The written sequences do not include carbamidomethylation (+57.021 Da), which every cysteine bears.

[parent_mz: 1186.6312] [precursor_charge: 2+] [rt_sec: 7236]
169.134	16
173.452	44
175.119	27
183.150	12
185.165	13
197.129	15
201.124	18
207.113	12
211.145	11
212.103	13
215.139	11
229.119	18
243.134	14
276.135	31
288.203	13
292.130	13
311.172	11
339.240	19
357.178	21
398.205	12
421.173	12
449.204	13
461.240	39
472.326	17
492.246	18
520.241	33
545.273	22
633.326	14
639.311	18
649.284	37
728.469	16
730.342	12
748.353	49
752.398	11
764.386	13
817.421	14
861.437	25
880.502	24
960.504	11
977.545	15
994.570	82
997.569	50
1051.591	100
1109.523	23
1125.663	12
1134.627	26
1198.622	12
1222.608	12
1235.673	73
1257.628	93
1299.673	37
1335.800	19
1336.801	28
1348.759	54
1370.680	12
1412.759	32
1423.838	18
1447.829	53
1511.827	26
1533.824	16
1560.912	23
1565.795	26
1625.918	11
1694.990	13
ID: DLYGAEVIVITM(+15.99)GPPQAEAILR (confident, 99%)
Modified residues: oxidation on M12; Precursor mass error: +0.9 ppm; Intensity explained: 57%; Backbone bonds with an ion: 14 of 21; Organism: Fusobacterium nucleatum; Precursor neutral mass: 2371.248 Da; Order taken from the database: D1-L2, Y3-G4, P14-E18, A19-I20
Identified fragments:
ion	m/z
y1	175.12
y2	288.20
y4	472.33
y9	994.57
y10	1051.59
y11	1198.62
y12	1299.67
y13	1412.76
y14	1511.83
b2	229.12
b4	449.20
b5	520.24
b6	649.28
b7	748.35
b8	861.44
b9	960.50
y9-NH3	977.55
y11-CH4SO	1134.63
y12-CH4SO	1235.67
y13-CH4SO	1348.76
y14-CH4SO	1447.83
y15-CH4SO	1560.91
b7-H2O	730.34
a2	201.12
a5	492.25
int YGA	292.13
int GAEV	357.18
int YGAE	421.17
int VITM(+15.99)	461.24

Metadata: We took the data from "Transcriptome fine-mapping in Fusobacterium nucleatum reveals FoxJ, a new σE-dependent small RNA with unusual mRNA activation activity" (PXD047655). Taxon: Fusobacterium nucleatum subsp. nucleatum ATCC 23726. Recorded for this sample: strain: ATCC 23726; material: cells; genome: NZ_CP028109.1. The digesting enzyme was trypsin. Tandem mass spectra were obtained on Orbitrap Fusion by means of HCD fragmentation.